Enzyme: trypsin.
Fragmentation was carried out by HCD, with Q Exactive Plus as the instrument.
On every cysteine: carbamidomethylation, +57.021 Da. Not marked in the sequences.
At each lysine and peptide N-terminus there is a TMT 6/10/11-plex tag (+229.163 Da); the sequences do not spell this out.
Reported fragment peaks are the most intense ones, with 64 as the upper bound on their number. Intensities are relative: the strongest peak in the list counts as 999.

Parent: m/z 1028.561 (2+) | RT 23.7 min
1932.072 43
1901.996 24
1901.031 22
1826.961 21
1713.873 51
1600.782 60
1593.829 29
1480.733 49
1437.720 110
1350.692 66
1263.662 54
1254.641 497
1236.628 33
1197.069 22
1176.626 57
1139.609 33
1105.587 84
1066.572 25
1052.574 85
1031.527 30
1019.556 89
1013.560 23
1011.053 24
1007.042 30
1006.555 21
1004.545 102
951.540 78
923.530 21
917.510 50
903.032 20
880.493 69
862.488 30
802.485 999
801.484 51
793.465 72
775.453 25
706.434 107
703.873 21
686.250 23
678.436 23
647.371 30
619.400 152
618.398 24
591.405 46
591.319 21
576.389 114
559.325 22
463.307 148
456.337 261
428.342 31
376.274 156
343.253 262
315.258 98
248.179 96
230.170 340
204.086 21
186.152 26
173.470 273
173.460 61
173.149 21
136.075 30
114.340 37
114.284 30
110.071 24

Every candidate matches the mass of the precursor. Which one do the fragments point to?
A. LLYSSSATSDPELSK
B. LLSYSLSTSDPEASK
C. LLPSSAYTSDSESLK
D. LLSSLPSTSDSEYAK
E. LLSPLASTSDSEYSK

Final answer: A, LLYSSSATSDPELSK. Number of matched b and y ions: 25 for A, 11 for B, 7 for C, 5 for D and 7 for E.

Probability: 0.99
Peak assignments: 136.075 imm Y; 230.170 intact tag; 315.258 a1; 343.253 b1; 376.274 y1; 428.342 a2; 456.337 b2; 463.307 y2; 576.389 y3; 591.405 a3; 619.400 b3; 678.436 a4; 706.434 b4; 775.453 b5-H2O; 793.465 b5; 802.485 y5; 862.488 b6-H2O; 880.493 b6; 917.510 y6; 951.540 b7; 1004.545 y7; 1019.556 precursor-H2O++; 1052.574 b8; 1105.587 y8; 1139.609 b9; 1176.626 y9; 1236.628 b10-H2O; 1254.641 b10; 1263.662 y10; 1350.692 y11; 1437.720 y12; 1480.733 b12; 1593.829 b13; 1600.782 y13; 1713.873 y14